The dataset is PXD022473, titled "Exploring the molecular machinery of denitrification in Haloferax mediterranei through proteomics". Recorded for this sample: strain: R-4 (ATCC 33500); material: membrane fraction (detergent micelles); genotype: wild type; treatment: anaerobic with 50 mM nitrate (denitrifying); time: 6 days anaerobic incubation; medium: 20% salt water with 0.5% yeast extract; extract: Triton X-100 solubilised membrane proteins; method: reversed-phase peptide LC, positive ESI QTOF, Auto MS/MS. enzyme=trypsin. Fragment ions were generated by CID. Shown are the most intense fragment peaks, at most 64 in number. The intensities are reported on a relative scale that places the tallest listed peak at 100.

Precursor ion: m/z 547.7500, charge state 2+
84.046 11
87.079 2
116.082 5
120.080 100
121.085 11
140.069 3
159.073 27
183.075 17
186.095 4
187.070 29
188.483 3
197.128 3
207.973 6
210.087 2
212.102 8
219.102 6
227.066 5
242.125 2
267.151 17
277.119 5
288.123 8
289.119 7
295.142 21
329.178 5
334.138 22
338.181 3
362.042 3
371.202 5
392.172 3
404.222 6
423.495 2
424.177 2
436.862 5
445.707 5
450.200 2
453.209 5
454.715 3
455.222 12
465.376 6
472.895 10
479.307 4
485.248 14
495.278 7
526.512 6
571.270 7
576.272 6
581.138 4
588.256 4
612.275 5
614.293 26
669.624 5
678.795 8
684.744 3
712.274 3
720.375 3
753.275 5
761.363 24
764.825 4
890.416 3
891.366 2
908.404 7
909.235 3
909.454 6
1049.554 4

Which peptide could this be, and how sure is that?
DAFFEFYR 98%

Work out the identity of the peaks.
{"120.080": "immonium F", "159.073": "a2", "187.070": "b2", "277.119": "int(FE)", "295.142": "int(FF)", "334.138": "b3", "338.181": "y2", "445.707": "y6-H2O++", "454.715": "y6++", "485.248": "y3", "614.293": "y4", "761.363": "y5", "890.416": "y6-H2O"}

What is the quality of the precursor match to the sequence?
The calculated value is m/z 547.7507, and the resulting error is -1.3 ppm.

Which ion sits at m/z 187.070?
m/z 187.070 is b2: the first 2 residues (DA), charge 1+.

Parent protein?
Nucleotide pyrophosphatase (HFX_0702, I3R2G5), residues 228 to 235.

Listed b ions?
b2 and b3.